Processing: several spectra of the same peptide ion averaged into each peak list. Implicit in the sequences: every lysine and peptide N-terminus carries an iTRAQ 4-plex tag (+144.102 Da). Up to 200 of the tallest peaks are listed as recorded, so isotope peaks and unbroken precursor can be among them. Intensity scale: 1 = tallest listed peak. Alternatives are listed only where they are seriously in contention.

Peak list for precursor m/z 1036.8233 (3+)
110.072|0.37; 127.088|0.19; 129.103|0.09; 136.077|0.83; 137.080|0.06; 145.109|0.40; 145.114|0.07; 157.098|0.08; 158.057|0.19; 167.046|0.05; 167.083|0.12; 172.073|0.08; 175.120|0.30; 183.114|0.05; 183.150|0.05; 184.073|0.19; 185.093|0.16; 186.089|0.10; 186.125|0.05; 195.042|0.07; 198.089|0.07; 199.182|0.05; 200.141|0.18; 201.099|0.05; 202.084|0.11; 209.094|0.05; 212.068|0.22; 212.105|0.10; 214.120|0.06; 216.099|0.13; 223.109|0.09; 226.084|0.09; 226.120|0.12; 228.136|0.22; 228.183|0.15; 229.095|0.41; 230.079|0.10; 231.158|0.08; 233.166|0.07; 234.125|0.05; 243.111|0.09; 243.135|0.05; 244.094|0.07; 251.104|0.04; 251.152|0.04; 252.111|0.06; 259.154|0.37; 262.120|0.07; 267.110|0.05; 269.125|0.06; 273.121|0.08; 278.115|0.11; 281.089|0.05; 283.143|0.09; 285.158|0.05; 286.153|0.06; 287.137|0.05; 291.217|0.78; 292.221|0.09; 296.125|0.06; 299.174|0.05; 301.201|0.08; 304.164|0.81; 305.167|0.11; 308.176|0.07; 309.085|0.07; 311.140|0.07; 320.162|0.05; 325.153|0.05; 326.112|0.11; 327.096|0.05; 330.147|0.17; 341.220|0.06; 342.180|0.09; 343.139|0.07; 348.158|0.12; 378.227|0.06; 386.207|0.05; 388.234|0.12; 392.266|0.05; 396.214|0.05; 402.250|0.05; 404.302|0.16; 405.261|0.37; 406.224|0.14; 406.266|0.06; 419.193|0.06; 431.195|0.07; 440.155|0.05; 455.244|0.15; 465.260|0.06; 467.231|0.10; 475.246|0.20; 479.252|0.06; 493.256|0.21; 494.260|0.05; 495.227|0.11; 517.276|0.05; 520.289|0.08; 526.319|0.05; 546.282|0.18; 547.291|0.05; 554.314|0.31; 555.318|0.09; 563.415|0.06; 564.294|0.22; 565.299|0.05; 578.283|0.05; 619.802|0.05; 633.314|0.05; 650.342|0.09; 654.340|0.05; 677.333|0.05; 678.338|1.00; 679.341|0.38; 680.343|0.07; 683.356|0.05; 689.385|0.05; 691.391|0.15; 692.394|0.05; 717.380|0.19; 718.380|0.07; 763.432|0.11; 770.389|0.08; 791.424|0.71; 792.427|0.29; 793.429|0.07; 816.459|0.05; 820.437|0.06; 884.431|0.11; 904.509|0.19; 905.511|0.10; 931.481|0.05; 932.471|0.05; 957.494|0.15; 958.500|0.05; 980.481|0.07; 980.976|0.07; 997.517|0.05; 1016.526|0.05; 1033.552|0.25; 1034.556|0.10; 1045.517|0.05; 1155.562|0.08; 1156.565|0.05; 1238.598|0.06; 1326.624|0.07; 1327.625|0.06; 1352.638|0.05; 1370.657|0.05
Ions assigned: Imm-H 110.07, Imm-Y 136.08, Imm-Y M+1 137.08, cleaved tag 145.11, int. PS-CO 157.10, int. PS-H2O 167.08, y1 175.12, int. PS 185.09, int. AN 186.09, int. NT-H2O 198.09, int. NL-CO 200.14, int. NT 216.10, int. SY-CO 223.11, int. NL 228.14, a1 231.16, int. IE 243.14, int. SY 251.10, b1 259.15, int. EH 267.11, int. SAN 273.12, int. YF-CO 283.14, y2-H2O 286.15, y2-NH3 287.14, int. ANL 299.17, y2 304.16, y2 M+1 305.17, int. YF 311.14, int. PSY-H2O 330.15, int. NLI 341.22, int. PSY 348.16, a2 378.23, int. SANL 386.21, int. KD 388.23, int. EK 402.25, b2 406.22, y3 419.19, a3 465.26, b3-H2O 475.25, y6 2+ 479.25, b3 493.26, b3 M+1 494.26, int. PSYF 495.23, int. EKD 517.28, b4-H2O 546.28, b4-H2O M+1 547.29, b4 564.29, b4 M+1 565.30, y8-H3PO4 2+ 578.28, a5 650.34, int. HEKD 654.34, b5 678.34, b5 M+1 679.34, b5 M+2 680.34, y4 691.39, y4 M+1 692.39, a6 763.43, b6 791.42, b6 M+1 792.43, b6 M+2 793.43, y5 820.44, b7 904.51, b7 M+1 905.51, y6 957.49, y6 M+1 958.50, b8-NH3 1016.53, b8 1033.55, b8 M+1 1034.56, y8-H3PO4 1155.56, y8-H3PO4 M+1 1156.57, y10-H3PO4 1370.66
Candidates:
1) NFSANLIEPSYFINTS[Phospho]EHEKDER [0.75]
2) NFSANLIEPS[Phospho]YFINTSEHEKDER [0.15]
3) NFSANLIEPSYFINT[Phospho]SEHEKDER [0.10]
Same sequence; the site is what is uncertain.

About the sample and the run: Material from Plasmodium falciparum was analysed. Method used for fragmentation: HCD.